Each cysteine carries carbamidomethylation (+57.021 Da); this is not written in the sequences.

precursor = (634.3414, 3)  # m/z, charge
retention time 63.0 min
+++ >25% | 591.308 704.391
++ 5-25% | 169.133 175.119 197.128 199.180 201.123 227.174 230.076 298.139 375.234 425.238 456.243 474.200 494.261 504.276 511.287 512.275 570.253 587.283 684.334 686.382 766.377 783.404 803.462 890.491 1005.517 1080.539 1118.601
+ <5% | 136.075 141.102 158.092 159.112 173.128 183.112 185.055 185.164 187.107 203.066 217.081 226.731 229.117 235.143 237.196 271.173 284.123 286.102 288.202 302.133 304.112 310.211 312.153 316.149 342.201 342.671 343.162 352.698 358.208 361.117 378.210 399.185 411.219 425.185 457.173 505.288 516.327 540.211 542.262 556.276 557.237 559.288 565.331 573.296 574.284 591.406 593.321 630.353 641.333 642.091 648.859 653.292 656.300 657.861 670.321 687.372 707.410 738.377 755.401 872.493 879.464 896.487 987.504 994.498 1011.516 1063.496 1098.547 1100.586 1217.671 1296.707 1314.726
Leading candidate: LLDNMPVLDSVLSESLR
Probability correct: 99%
Molecular formula: C82H141N21O28S
Calculated monoisotopic mass: 1899.9976 Da
Precursor mass error: +2.5 ppm
Intensity explained: 85%
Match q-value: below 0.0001
From protein: Prostacyclin synthase (PTGIS, A0A8I3PJM8)
Location: 334-350
Species: Canis lupus
Precursor neutral mass: 1900.002 Da
Order taken from the database: none
Explained peaks:
| m/z | ion |
|---|---|
| 158.092 | y1-NH3 |
| 159.112 | internal-SV-CO |
| 169.133 | internal-PV-CO |
| 173.128 | internal-LS-CO |
| 175.119 | y1 |
| 183.112 | internal-LS-H2O |
| 185.055 | internal-DS-H2O |
| 187.107 | internal-SV |
| 197.128 | internal-PV |
| 199.180 | a2 |
| 201.123 | internal-LS |
| 203.066 | internal-DS |
| 217.081 | internal-SE |
| 227.174 | b2 |
| 229.117 | internal-LD |
| 230.076 | internal-DN |
| 271.173 | y2-NH3 |
| 284.123 | internal-DSV-H2O |
| 286.102 | internal-SES-H2O |
| 288.202 | y2 |
| 298.139 | internal-LDS-H2O |
| 302.133 | internal-DSV |
| 304.112 | internal-SES |
| 310.211 | internal-PVL |
| 316.149 | internal-LDS |
| 342.201 | b3 |
| 343.162 | internal-LDN |
| 352.698 | y6^2 |
| 358.208 | y3-NH3 |
| 361.117 | internal-DNM |
| 375.234 | y3 |
| 425.238 | internal-PVLD |
| 456.243 | b4 |
| 474.200 | internal-LDNM |
| 494.261 | y9-H2O^2 |
| 504.276 | y4 |
| 559.288 | a5 |
| 570.253 | b5-NH3 |
| 573.296 | y5-H2O |
| 574.284 | y5-NH3 |
| 587.283 | b5 |
| 591.308 | y5 |
| 648.859 | y12-H2O^2 |
| 657.861 | y12^2 |
| 684.334 | b6 |
| 686.382 | y6-H2O |
| 704.391 | y6 |
| 766.377 | b7-NH3 |
| 783.404 | b7 |
| 803.462 | y7 |
| 879.464 | b8-NH3 |
| 890.491 | y8 |
| 896.487 | b8 |
| 987.504 | y9-H2O |
| 1005.517 | y9 |
| 1011.516 | b9 |
| 1080.539 | b10-H2O |
| 1098.547 | b10 |
| 1100.586 | y10-H2O |
| 1118.601 | y10 |
| 1217.671 | y11 |
| 1296.707 | y12-H2O |
| 1314.726 | y12 |

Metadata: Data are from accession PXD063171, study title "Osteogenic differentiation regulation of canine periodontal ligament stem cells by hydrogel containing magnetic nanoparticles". The specimen is from Canis lupus lupus. The study tests whether an injectable silk fibroin hydrogel containing magnetic nanohydroxyapatite and/or osteogenic growth peptide promotes osteogenic differentiation of canine periodontal ligament stem cells. Proteomics of cells cultured with the different hydrogel formulations was used to identify the signalling pathways involved. Experimental condition: material: periodontal ligament stem cells. Digestion: trypsin. Recorded on Q Exactive.